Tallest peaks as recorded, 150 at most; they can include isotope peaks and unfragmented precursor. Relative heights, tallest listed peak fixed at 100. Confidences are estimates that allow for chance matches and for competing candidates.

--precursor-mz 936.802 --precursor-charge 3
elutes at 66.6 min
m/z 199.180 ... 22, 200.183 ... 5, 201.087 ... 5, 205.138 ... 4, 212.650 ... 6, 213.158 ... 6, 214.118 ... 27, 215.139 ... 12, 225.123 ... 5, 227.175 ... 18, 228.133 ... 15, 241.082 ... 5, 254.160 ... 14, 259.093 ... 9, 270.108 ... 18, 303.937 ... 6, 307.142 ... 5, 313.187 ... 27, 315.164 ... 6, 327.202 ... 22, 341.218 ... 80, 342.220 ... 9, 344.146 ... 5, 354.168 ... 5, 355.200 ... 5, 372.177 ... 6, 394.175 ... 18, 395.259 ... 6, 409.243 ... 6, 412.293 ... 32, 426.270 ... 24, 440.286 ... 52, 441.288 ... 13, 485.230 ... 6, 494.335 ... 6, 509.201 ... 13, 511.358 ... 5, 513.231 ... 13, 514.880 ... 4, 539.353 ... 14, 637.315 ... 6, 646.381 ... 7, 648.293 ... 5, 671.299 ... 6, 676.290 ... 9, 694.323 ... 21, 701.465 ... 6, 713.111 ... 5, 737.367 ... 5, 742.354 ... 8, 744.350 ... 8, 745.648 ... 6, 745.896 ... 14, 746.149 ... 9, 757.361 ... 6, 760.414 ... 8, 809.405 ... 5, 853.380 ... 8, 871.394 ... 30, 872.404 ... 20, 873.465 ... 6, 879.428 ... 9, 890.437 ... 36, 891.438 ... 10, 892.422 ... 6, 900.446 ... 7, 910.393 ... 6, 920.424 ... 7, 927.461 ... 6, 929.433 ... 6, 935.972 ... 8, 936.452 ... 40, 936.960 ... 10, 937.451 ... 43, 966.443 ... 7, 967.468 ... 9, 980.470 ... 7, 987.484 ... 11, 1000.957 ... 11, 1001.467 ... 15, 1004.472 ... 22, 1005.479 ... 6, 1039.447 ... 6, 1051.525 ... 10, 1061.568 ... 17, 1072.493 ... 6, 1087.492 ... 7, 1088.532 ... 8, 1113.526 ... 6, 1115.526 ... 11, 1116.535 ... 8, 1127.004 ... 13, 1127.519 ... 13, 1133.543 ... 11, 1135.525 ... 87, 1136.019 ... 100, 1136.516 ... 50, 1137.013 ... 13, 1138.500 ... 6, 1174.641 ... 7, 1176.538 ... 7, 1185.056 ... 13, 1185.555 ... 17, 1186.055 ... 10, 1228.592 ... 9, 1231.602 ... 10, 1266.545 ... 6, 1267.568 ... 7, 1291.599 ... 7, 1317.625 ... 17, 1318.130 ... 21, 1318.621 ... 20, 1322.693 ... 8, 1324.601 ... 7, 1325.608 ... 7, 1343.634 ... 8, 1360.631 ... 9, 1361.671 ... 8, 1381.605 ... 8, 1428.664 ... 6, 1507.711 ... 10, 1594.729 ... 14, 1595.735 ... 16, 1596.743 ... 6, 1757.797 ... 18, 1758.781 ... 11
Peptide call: IINVVPGDSGVYSFEVQNPVGKDSC[Carbamidomethyl]K
Estimated confidence: 99%
Mods: carbamidomethylation on C25 | Molecular formula: C123H194N32O41S | Share of listed intensity explained: 58% | Cleavages seen: 16 of 25 | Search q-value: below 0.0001 | Source protein: Titin (Ttn, A2ASS6) | Location: 8533-8558 | Residues the ladder does not order: P6-D8, S9-V11, V16-Q17, P19-V20, G21-K22, C25-K26
Ions assigned:
mz,ion
307.142,y2
394.175,y3
509.201,y4
694.323,y6
890.437,y8
1004.472,y9
1231.602,y11
1360.631,y12
1507.711,y13
1594.729,y14
1757.797,y15
1000.957,y18++
1135.525,y21++
1185.056,y22++
1291.599,y24++
227.175,b2
341.218,b3
440.286,b4
539.353,b5
1115.526,y10-NH3
1343.634,y12-NH3
920.424,y16-NH3++
1127.004,y21-NH3++
1176.538,y22-NH3++
199.180,a2
412.293,a4
511.358,a5
214.118,NV internal
228.133,IN internal
270.108,PGD internal
313.187,NVV internal
327.202,INV internal
426.270,INVV internal
513.231,PGDSGV internal
200.183,a2 M+1
342.220,b3 M+1
441.288,b4 M+1
891.438,y8 M+1
1001.467,y18++ M+1
1005.479,y9 M+1
1116.535,y10-NH3 M+1
1136.019,y21++ M+1
1136.516,y21++ M+2
1137.013,y21++ M+3
1185.555,y22++ M+1
1186.055,y22++ M+2
1595.735,y14 M+1
1596.743,y14 M+2

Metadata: Sample: Mus musculus. Proteins were proteolysed with trypsin. The instrument was Q Exactive HF, and the fragmentation method was HCD.